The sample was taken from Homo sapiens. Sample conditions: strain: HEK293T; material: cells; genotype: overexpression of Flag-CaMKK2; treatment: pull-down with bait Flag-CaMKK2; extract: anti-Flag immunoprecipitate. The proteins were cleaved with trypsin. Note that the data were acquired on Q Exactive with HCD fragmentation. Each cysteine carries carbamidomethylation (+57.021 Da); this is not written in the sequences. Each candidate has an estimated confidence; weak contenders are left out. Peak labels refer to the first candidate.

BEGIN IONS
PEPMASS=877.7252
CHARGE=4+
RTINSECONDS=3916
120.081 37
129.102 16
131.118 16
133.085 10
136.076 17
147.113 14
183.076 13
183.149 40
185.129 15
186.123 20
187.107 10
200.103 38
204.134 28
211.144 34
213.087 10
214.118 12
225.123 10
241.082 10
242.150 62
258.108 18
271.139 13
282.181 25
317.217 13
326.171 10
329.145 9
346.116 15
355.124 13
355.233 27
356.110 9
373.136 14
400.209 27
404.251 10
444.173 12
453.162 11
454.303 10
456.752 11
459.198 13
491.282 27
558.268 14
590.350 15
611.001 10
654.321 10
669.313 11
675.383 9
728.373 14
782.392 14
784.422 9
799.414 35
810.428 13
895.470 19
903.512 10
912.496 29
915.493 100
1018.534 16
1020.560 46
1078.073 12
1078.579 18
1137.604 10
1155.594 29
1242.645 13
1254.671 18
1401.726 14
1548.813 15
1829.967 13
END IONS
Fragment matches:
| m/z | ion |
|---|---|
| 120.081 | immonium F |
| 129.102 | y1-H2O |
| 147.113 | y1 |
| 183.149 | internal PL-CO |
| 185.129 | internal AL |
| 186.123 | y2-H2O |
| 187.107 | y2-NH3 |
| 200.103 | internal AQ |
| 204.134 | y2 |
| 211.144 | internal PL |
| 213.087 | internal DP |
| 225.123 | b2-NH3 |
| 242.150 | b2 |
| 258.108 | internal QE |
| 282.181 | internal PLA |
| 317.217 | y3 |
| 326.171 | internal DPL |
| 329.145 | internal AQE |
| 346.116 | internal CNA |
| 355.124 | internal QED-H2O |
| 355.233 | b3 |
| 373.136 | internal QED |
| 404.251 | y4 |
| 444.173 | internal AQED |
| 454.303 | b4 |
| 459.198 | internal CNAL |
| 491.282 | y5 |
| 590.350 | y6 |
| 675.383 | internal PLAFFV |
| 728.373 | b6 |
| 782.392 | b7-NH3 |
| 799.414 | b7 |
| 810.428 | y15(2+) |
| 895.470 | b8-NH3 |
| 903.512 | y9 |
| 912.496 | b8 |
| 915.493 | y17(2+) |
| 1018.534 | y10 |
| 1020.560 | y19(2+) |
| 1078.073 | y20(2+) |
| 1078.579 | y20(2+) M+1 |
| 1137.604 | y11-H2O |
| 1155.594 | y11 |
| 1254.671 | y12 |
| 1401.726 | y13 |
| 1548.813 | y14 |
| 1829.967 | y17 |
Matches:
1) LQLVCNALLAQEDPLPLAFFVHDAEIVSSLGK (0.90)
Theoretical neutral mass: 3506.8483 Da; Error: +6.7 ppm; Matched intensity: 82%; Backbone bonds with an ion: 22 of 31; From protein: Notchless protein homolog 1 (NLE1, Q9NVX2); Protein positions: 44-75; Protein's organism: Homo sapiens; Neutral mass: 3506.872 Da; Order taken from the database: L1-Q2, C5-N6, L9-E12, P14-L15, P16-L17, A24-I26